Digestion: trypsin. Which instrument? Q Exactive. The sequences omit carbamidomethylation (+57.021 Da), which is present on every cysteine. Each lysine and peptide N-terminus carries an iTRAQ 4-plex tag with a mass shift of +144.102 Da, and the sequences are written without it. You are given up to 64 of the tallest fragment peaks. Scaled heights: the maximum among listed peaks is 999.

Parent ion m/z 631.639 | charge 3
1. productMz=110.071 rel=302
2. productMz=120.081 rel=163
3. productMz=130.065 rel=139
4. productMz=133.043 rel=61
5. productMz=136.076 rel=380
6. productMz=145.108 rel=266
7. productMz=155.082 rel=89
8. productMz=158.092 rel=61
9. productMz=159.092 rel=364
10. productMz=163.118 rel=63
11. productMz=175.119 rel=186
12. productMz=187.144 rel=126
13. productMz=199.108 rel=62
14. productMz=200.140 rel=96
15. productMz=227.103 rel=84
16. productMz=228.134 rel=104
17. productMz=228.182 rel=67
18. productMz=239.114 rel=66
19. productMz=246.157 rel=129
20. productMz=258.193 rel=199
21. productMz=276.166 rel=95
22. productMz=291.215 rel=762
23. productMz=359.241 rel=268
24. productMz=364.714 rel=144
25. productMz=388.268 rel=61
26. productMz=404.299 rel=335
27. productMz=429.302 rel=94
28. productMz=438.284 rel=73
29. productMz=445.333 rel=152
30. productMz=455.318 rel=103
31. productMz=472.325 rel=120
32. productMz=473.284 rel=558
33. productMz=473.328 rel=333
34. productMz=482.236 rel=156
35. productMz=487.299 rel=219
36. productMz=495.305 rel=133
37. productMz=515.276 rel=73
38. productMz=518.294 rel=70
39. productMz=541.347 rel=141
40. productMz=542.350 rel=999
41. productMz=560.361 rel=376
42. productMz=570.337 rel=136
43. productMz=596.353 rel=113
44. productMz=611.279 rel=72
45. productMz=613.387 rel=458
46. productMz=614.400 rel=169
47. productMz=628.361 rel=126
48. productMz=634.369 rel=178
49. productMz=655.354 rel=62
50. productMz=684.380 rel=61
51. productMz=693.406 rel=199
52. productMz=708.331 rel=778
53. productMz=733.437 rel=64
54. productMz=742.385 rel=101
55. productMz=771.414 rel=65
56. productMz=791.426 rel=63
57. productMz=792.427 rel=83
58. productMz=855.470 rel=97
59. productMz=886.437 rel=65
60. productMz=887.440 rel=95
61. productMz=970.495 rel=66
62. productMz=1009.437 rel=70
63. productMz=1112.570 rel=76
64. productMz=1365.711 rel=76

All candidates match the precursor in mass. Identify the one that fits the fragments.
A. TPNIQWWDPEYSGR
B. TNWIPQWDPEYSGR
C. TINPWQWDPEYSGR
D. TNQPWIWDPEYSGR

Answer: C (TINPWQWDPEYSGR).

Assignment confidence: 0.99
Fragment assignments:
136.08  imm Y
145.11  whole tag
158.09  y1-NH3
159.09  imm W
175.12  y1
246.16  b1
359.24  b2
473.28  b3
482.24  y4
570.34  b4
611.28  y5
708.33  y6
1009.44  y8